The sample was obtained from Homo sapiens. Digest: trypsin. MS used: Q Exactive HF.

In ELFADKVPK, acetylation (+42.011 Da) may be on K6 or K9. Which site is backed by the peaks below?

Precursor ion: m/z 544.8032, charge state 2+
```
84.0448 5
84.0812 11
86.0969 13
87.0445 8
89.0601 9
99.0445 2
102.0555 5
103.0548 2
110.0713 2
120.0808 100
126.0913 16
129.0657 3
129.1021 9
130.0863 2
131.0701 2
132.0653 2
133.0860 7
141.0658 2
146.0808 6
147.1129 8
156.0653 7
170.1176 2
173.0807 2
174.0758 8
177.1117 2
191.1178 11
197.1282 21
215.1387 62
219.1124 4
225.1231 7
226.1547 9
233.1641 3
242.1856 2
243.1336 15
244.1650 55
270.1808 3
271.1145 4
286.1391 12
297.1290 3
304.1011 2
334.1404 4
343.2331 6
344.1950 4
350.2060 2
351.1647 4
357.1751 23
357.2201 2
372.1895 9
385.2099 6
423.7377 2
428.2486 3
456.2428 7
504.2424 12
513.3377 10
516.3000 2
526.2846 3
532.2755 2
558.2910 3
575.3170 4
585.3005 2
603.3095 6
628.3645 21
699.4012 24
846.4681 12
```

Localization to K6 is in line with y1 at 147.1129, y2 at 244.1650 and y3 at 343.2331; localization to K9 is not. site: K6 | peptide: ELFADK(ac)VPK.

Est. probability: 99%
Marked peaks: 84.0448 = imm E-H2O; 84.0812 = imm K-NH3; 86.0969 = imm L/I; 102.0555 = a1; 120.0808 = imm F; 126.0913 = imm K(ac)-NH3; 129.1021 = y1-H2O; 130.0863 = y1-NH3; 147.1129 = y1; 191.1178 = internal FA-CO; 197.1282 = internal VP; 215.1387 = a2; 219.1124 = internal FA; 225.1231 = b2-H2O; 226.1547 = y2-H2O; 242.1856 = internal K(ac)V-CO; 243.1336 = b2; 244.1650 = y2; 270.1808 = internal K(ac)V; 286.1391 = internal DK(ac); 334.1404 = internal FAD; 343.2331 = y3; 350.2060 = y6^2; 357.1751 = internal ADK(ac); 372.1895 = b3-H2O; 385.2099 = internal DK(ac)V; 423.7377 = y7^2; 456.2428 = internal ADK(ac)V; 504.2424 = internal FADK(ac); 513.3377 = y4; 628.3645 = y5; 699.4012 = y6; 846.4681 = y7